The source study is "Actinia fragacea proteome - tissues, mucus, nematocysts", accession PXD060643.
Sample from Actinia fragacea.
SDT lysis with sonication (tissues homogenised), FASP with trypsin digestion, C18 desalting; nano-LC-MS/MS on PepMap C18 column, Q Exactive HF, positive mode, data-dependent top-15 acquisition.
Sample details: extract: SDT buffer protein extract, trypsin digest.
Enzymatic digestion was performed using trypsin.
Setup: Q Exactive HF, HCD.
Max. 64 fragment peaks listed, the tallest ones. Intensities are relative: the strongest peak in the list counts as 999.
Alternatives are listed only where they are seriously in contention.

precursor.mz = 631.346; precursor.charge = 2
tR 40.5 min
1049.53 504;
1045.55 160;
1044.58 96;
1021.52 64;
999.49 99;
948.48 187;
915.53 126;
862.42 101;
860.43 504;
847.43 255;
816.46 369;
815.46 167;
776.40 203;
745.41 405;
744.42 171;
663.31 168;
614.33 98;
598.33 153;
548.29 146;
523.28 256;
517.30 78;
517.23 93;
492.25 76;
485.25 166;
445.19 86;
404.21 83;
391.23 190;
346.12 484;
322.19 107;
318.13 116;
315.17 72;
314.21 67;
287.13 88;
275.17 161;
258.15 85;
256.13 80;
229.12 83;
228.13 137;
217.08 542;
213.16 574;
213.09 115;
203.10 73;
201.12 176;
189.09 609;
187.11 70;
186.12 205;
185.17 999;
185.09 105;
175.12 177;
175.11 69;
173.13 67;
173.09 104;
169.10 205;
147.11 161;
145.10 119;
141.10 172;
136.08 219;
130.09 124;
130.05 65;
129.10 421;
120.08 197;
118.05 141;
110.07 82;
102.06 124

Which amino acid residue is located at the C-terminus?
It is lysine (K).

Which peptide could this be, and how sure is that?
{"IVTTALDC(+57.02)LQK": "99%"}

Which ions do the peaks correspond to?
147.11 (y1+), 275.17 (y2+), 548.29 (y4+), 663.31 (y5+), 776.40 (y6+), 847.43 (y7+), 948.48 (y8+), 1049.53 (y9+), 213.16 (b2+), 314.21 (b3+), 129.10 (y1-H2O+), 130.09 (y1-NH3+), 258.15 (y2-NH3+), 185.17 (a2+)

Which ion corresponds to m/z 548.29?
The ion observed at m/z 548.29 is y4+. It represents the last 4 residues (CLQK), charge 1+.